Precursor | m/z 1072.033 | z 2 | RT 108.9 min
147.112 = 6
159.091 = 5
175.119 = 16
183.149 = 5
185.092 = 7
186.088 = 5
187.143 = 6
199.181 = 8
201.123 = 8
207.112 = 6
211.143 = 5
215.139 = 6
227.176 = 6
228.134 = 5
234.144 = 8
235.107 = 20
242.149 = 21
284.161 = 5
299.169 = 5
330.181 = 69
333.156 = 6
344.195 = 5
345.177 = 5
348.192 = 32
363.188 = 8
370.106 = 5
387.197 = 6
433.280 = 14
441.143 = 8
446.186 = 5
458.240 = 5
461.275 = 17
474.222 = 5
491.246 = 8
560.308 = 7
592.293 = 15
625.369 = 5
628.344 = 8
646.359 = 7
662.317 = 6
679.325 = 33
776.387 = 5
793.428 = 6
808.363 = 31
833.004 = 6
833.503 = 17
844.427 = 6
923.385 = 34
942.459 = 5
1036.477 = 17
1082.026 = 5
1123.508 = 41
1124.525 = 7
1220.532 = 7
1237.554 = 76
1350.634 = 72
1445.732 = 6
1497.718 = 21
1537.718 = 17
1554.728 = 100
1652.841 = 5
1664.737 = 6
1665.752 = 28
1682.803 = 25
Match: FSLLQGFINSLDESTQESK (99%)
Share of listed intensity explained: 78% | Backbone bonds with an ion: 17 of 18 | From protein: BRO1 domain-containing protein BROX (BROX, Q5VW32) | Precursor neutral mass: 2142.051 Da | Order not shown by the fragments: F1-S2
Peaks accounted for:
1554.728  y14
1237.554  y11
1350.634  y12
330.181  b3-18
1123.508  y10
923.385  y8
679.325  y6
348.192  b3
808.363  y7
1665.752  y15-17
1497.718  y13
242.149  int(LQ)
235.107  b2
461.275  b4
1036.477  y9
592.293  y5
433.280  a4
491.246  y4
628.344  b6-18
201.123  int(SL)
363.188  y3
234.144  y2
199.181  int(LL-28)
1220.532  y11-17
646.359  b6
207.112  a2
227.176  int(LL)
793.428  b7
333.156  int(QGF)
147.112  y1
228.134  int(IN)
186.088  int(QG)
299.169  int(LQG)
446.186  int(ESTQ)
474.222  y4-17
345.177  y3-18

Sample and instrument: The sample is from Homo sapiens. Sample conditions: material: lung tissue; clinical group: adjacent non-malignant lung tissue; method: nanoLC-MS/MS, Q Exactive Plus, data-dependent, label-free. Fragmentation type: HCD.